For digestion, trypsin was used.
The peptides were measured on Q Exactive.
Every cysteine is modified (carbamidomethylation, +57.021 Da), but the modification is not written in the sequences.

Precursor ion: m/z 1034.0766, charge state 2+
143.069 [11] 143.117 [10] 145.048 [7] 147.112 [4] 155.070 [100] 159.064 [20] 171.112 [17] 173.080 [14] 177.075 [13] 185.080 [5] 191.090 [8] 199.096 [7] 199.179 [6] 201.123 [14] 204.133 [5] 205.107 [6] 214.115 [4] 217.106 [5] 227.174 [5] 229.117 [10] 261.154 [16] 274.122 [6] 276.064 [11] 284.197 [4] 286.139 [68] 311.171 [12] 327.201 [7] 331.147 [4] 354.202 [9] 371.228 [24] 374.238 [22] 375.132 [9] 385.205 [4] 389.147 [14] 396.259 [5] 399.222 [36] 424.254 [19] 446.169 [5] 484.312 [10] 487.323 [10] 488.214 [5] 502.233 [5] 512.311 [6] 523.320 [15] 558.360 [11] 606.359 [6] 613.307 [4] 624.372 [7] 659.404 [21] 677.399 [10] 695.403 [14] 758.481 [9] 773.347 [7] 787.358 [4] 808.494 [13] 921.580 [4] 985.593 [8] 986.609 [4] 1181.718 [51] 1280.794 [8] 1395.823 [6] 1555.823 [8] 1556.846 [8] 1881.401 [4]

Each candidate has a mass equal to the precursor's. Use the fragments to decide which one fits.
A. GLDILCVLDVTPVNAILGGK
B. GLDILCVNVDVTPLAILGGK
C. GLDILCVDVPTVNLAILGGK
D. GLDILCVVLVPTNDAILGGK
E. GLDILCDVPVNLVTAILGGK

Choice E, GLDILCDVPVNLVTAILGGK. Count of matched b and y ions: 12 for A, 12 for B, 14 for C, 12 for D and 18 for E.

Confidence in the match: 99%
Fragment assignments: 147.112: y_1; 204.133: y_2; 261.154: y_3; 374.238: y_4; 487.323: y_5; 558.360: y_6; 659.404: y_7; 758.481: y_8; 985.593: y_10; 1181.718: y_12; 1280.794: y_13; 1395.823: y_14; 1555.823: y_15; 171.112: b_2; 286.139: b_3; 399.222: b_4; 512.311: b_5; 787.358: b_7; 143.117: a_2; 371.228: a_4; 484.312: a_5; 284.197: internal ILG; 311.171: internal PVN; 327.201: internal VNL; 375.132: internal CDV; 389.147: internal LCD; 424.254: internal PVNL; 488.214: internal LCDV; 502.233: internal DILC; 523.320: internal PVNLV; 624.372: internal PVNLVT